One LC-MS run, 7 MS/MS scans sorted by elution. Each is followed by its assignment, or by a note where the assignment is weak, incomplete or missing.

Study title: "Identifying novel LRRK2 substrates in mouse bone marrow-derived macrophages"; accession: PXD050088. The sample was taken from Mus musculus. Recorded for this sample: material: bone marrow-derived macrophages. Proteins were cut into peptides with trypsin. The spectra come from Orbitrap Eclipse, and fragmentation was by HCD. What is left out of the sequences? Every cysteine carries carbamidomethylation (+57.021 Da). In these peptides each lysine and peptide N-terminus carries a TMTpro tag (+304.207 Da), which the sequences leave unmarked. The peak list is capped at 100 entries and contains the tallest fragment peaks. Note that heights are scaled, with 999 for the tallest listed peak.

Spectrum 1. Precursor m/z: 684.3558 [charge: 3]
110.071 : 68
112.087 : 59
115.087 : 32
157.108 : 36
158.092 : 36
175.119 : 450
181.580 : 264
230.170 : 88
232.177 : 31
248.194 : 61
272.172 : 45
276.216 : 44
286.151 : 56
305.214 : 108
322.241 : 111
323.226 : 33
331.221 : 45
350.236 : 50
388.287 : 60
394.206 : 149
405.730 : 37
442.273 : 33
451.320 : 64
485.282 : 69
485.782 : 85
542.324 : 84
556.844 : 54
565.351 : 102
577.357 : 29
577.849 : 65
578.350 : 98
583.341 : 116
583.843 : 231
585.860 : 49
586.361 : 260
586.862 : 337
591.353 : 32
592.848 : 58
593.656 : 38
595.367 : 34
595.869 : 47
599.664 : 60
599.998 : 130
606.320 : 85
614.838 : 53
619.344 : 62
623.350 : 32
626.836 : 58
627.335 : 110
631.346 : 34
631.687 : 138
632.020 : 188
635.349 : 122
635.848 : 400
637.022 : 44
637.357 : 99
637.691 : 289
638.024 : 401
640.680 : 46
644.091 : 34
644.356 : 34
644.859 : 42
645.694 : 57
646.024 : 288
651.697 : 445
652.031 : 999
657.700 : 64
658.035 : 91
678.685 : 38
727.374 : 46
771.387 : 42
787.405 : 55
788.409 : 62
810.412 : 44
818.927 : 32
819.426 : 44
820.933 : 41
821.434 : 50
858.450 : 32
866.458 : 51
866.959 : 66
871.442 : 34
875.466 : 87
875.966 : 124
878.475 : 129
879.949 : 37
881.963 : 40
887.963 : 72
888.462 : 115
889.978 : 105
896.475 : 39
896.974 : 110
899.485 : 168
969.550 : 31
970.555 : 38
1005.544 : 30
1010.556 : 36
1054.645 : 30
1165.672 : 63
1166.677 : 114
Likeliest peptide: HRATGAALT[+79.9663]PTEERR at M+1, 65%
Neutral mass: 2050.046 Da (M+1 peak)
Peak identities:
110.07	H immonium
112.09	R-NH3 immonium
157.11	y_1-H2O
158.09	y_1-NH3
175.12	y_1
286.15	y_4-H2O^2
305.21	cleaved tag
331.22	y_2
394.21	y_6^2
405.73	b_5-NH3^2
442.27	b_1
485.28	b_7^2
485.78	b_7^2 13C
583.34	b_9-H3PO4^2
583.84	b_9-H3PO4^2 13C
787.41	y_6
788.41	y_6 13C
969.55	b_7
970.56	b_7 13C
1165.67	b_9-H3PO4
1166.68	b_9-H3PO4 13C

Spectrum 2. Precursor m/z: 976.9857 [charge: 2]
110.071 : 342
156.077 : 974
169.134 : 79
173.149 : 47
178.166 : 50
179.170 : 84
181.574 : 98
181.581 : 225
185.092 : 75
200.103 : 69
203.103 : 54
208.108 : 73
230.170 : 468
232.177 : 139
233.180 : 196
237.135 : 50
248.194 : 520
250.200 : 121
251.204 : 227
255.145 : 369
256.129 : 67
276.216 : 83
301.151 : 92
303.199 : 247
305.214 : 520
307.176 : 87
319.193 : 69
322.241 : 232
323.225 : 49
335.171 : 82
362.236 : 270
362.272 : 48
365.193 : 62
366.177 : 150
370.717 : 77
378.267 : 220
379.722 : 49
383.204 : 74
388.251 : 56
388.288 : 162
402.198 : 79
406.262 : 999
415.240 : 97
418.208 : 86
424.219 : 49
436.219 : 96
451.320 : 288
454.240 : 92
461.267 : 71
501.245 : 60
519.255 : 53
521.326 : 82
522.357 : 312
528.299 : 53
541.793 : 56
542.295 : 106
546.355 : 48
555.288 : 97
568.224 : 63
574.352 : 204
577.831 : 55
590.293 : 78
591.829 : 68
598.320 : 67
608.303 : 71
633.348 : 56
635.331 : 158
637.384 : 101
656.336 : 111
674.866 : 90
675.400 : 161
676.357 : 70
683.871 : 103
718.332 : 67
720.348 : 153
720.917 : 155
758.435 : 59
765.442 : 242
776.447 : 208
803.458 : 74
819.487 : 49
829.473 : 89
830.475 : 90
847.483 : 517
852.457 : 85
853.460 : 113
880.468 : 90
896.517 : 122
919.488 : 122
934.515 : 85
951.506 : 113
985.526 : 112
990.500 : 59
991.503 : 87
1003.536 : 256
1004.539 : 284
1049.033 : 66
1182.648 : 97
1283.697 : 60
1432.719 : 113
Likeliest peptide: TPATTASS[+79.9663]PVTTAQVH, 98%
PTMs: phosphorylation on S8 | Error: -0.4 ppm | Bonds covered: 13 of 15 | Species: Mus musculus | Neutral mass: 1951.957 Da
Peak identities:
110.07	H immonium
156.08	y_1
237.14	y_2-H2O
255.15	y_2
301.15	int. TAQ
305.21	cleaved tag
365.19	y_3-H2O
366.18	y_3-NH3
378.27	a_1
383.20	y_3
402.20	int. TTAQ
406.26	b_1
454.24	y_4
546.36	a_3
555.29	y_5
574.35	b_3
598.32	int. PVTTAQ
656.34	y_6
675.40	b_4
758.44	b_5-H2O
776.45	b_5
819.49	a_6
829.47	b_6-H2O
830.48	b_6-H2O 13C
847.48	b_6
852.46	y_8
934.52	b_7
1003.54	b_8-H3PO4
1004.54	b_8-H3PO4 13C

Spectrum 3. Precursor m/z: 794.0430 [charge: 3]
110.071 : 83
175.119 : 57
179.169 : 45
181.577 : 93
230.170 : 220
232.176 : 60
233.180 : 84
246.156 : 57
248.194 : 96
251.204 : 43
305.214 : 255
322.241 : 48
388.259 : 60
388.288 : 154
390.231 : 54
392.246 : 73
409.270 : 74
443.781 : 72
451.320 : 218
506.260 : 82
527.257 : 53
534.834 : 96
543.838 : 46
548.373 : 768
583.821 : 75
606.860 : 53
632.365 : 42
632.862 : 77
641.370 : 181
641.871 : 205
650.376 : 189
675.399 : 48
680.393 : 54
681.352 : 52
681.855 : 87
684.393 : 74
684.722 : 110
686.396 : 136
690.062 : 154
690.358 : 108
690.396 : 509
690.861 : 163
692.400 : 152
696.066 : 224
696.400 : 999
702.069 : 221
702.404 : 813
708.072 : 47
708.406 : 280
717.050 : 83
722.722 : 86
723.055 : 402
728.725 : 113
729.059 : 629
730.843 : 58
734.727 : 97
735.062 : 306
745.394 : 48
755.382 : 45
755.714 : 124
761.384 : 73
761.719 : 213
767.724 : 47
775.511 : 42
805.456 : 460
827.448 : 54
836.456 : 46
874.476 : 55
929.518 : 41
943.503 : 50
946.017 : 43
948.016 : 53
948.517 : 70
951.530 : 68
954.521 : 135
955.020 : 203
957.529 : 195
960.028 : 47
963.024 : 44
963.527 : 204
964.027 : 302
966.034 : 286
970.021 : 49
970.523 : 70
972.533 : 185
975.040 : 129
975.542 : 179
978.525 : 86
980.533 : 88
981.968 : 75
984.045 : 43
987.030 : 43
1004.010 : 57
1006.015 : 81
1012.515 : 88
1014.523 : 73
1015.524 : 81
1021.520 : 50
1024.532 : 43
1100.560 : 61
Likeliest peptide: SLRRS[+79.9663]LSGS[+79.9663]S[+79.9663]PCPK, 45%; else SLRRS[+79.9663]LS[+79.9663]GSS[+79.9663]PCPK, 35%; else SLRRSLS[+79.9663]GS[+79.9663]S[+79.9663]PCPK, 10%; else SLRRS[+79.9663]LS[+79.9663]GS[+79.9663]SPCPK, 5%
The site of the modification is ambiguous.
Species: Mus musculus | Neutral mass: 2379.107 Da
Peak identities for the leading candidate:
305.21	cleaved tag
392.25	b_1
409.27	b_4^2
443.78	b_5-H3PO4^2
451.32	y_1
543.84	b_7-H3PO4^2
548.37	y_2
583.82	b_7-H2O^2
690.40	y_3-H2O
708.41	y_3
761.38	p-H3PO4^3
805.46	y_4
874.48	y_5-H3PO4

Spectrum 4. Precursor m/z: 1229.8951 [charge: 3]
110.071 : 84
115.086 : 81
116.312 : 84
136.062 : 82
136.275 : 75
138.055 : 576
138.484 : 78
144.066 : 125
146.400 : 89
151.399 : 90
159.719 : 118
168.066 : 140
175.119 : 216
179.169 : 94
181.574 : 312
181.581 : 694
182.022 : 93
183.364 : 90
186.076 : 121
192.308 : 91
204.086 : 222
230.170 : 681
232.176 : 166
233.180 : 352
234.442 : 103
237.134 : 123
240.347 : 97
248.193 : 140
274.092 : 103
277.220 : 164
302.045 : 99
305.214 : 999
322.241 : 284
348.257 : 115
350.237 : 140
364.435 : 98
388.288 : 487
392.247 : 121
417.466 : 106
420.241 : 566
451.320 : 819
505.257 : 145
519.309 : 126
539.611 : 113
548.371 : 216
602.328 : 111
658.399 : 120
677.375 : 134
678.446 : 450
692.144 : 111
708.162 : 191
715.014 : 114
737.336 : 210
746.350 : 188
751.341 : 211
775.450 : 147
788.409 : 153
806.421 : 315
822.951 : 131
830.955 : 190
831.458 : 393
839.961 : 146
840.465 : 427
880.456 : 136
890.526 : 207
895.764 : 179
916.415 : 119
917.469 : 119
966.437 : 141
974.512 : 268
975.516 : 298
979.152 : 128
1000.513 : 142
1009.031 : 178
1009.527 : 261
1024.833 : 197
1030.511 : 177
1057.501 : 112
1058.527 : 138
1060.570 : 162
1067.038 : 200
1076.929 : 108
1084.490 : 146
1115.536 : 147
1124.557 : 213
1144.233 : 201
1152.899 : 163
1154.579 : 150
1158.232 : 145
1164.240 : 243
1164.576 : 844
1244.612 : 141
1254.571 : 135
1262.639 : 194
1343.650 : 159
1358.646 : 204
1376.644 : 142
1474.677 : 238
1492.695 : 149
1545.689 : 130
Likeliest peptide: DVGTEPRS[+79.9663]DDDS[+79.9663]PGDESYPRRPDNLK at M+2, 85%
PTMs: phosphorylation on S8 and phosphorylation on S12 | Bonds covered: 9 of 25 | Species: Mus musculus | Neutral mass: 3686.663 Da (M+2 peak)
Peak identities:
305.21	cleaved tag
392.25	a_1
420.24	b_1
451.32	y_1
519.31	b_2
677.38	b_4
678.45	y_3
737.34	b_11-H3PO4^2
788.41	b_5-H2O
806.42	b_5
830.96	y_11-H2O^2
831.46	y_11-H2O^2 13C
839.96	y_11^2
840.47	y_11^2 13C
890.53	y_5
917.47	y_13-NH3^2
974.51	y_14^2
1009.03	y_15-H3PO4^2
1009.53	y_15-H3PO4^2 13C
1358.65	b_10-H3PO4

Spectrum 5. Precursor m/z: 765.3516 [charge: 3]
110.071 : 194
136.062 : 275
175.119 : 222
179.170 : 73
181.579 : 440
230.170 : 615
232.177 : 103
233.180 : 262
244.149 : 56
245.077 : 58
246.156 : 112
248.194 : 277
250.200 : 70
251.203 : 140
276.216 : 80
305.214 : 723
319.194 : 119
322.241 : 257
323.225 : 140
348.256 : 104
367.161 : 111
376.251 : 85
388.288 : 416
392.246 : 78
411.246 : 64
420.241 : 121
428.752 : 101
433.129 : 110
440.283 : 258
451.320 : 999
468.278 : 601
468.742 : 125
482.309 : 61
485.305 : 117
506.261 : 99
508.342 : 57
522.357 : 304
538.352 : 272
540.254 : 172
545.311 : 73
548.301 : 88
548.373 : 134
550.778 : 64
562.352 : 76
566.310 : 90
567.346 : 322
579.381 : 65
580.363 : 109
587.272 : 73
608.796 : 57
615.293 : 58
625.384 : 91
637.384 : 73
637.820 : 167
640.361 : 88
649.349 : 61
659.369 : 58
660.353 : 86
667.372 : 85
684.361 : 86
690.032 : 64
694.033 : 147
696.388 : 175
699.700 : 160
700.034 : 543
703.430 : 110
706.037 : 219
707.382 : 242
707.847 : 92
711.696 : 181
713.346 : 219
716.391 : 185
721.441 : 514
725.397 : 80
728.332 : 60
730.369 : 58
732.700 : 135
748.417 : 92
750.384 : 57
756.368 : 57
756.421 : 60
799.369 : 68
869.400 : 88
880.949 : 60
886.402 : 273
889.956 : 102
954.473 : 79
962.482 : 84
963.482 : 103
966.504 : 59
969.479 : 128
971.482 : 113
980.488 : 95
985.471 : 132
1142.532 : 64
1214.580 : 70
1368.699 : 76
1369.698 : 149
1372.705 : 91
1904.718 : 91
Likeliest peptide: SSSM[+15.9949]S[+79.9663]SIDLVSASDDVHR at M+1, 50%; else SSSM[+15.9949]SS[+79.9663]IDLVSASDDVHR at M+1, 35%
The site of the modification is ambiguous.
Species: Mus musculus | Neutral mass: 2293.033 Da (M+1 peak)
Peak identities for the leading candidate:
110.07	H immonium
175.12	y_1
305.21	cleaved tag
392.25	b_1
411.25	y_3
548.30	b_3-H2O
566.31	b_3
649.35	b_4-CH4SO
713.35	b_4
728.33	y_6
799.37	y_7
869.40	b_6-H3PO4
886.40	y_8
985.47	y_9

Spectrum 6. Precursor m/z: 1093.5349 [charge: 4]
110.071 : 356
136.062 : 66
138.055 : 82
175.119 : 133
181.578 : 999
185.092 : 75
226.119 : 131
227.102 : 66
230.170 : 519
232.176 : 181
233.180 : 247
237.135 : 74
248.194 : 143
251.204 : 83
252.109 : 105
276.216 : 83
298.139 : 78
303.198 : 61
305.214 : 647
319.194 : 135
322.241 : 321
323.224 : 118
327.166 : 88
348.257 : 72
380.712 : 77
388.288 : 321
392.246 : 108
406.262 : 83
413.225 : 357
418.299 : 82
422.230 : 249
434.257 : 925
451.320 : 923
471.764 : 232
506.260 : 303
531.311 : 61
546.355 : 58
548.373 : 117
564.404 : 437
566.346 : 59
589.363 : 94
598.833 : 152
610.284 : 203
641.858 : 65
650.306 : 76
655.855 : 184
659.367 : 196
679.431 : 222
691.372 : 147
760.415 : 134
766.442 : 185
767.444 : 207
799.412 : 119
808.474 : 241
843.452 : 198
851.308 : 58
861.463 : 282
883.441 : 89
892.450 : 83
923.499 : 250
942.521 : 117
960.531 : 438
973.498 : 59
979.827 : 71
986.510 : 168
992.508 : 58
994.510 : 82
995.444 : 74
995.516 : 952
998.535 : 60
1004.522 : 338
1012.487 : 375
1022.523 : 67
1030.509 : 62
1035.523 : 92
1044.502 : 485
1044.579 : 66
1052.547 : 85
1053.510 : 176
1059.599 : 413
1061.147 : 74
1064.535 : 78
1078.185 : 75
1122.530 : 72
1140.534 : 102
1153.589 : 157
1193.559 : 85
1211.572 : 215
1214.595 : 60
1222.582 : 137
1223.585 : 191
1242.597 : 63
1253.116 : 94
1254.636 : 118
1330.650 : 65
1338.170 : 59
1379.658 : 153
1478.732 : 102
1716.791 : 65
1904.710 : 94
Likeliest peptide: EPQTTVVHNATDGIKGS[+79.9663]TESCNTTTEDEDLK at M+1, 55%; else EPQTTVVHNATDGIKGST[+79.9663]ESCNTTTEDEDLK at M+1, 25%; else EPQTTVVHNATDGIKGSTES[+79.9663]CNTTTEDEDLK at M+1, 10%; else EPQTTVVHNATDGIKGSTESCNT[+79.9663]TTEDEDLK at M+1, 5%
The site of the modification is ambiguous.
Species: Mus musculus | Neutral mass: 4370.110 Da (M+1 peak)
Peak identities for the leading candidate:
110.07	H immonium
305.21	cleaved tag
327.17	int. PQT
406.26	a_1
434.26	b_1
451.32	y_1
531.31	b_2
564.40	y_2
598.83	b_8^2
655.86	b_9^2
659.37	b_3
679.43	y_3
691.37	b_10^2
760.42	b_4
799.41	b_12^2
808.47	y_4
843.45	b_5-H2O
861.46	b_5
923.50	y_5
942.52	b_6-H2O
960.53	b_6
1035.52	y_6-NH3
1052.55	y_6
1059.60	b_7
1153.59	y_7
1253.12	y_17-H3PO4^2
1254.64	y_8
1338.17	y_19-H3PO4^2
1716.79	y_12

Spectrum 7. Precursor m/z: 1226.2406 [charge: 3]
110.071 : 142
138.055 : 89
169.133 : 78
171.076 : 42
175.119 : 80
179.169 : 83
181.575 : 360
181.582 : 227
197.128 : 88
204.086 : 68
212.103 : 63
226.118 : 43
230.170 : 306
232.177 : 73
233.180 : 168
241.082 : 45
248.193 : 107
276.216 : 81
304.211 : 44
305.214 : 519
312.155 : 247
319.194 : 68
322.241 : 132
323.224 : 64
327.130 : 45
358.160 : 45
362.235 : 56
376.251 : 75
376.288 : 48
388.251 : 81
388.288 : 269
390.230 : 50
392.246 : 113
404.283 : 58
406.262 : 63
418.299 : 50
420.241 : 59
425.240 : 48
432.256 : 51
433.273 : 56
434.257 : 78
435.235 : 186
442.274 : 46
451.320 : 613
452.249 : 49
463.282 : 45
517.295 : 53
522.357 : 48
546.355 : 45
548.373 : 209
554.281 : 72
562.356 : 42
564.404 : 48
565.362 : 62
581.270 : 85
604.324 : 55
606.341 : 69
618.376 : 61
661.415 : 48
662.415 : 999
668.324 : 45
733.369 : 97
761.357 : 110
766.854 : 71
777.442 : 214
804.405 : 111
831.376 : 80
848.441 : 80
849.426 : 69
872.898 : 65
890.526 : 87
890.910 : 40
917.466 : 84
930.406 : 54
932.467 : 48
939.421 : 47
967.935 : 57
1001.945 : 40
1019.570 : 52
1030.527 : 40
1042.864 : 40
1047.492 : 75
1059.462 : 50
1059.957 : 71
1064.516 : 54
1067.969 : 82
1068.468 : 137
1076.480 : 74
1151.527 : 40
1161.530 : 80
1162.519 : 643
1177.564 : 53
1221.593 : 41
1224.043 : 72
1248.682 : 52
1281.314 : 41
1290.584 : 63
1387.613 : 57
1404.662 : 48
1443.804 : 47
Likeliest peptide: EREES[+79.9663]EDELEETNGSNPVDIEIDPNK at M+1, 85%; else EREESEDELEETNGS[+79.9663]NPVDIEIDPNK at M+1, 5%
The site of the modification is ambiguous.
PTMs: phosphorylation on S5 | Bonds covered: 9 of 25 | Species: Mus musculus | Neutral mass: 3675.700 Da (M+1 peak)
Peak identities for the leading candidate:
305.21	cleaved tag
312.16	int. PVD
327.13	int. DPN
358.16	int. DEL
406.26	a_1
425.24	int. PVDI
434.26	b_1
451.32	y_1
554.28	int. PVDIE
565.36	y_2
581.27	b_7-H3PO4^2
662.42	y_3
766.85	b_10-H3PO4^2
777.44	y_4
831.38	b_11-H3PO4^2
848.44	b_4
890.53	y_5
917.47	b_5-H3PO4
1019.57	y_6
1067.97	b_16-H3PO4^2
1068.47	b_16-H3PO4^2 13C
1161.53	b_7-H3PO4
1290.58	b_8-H3PO4
1443.80	y_10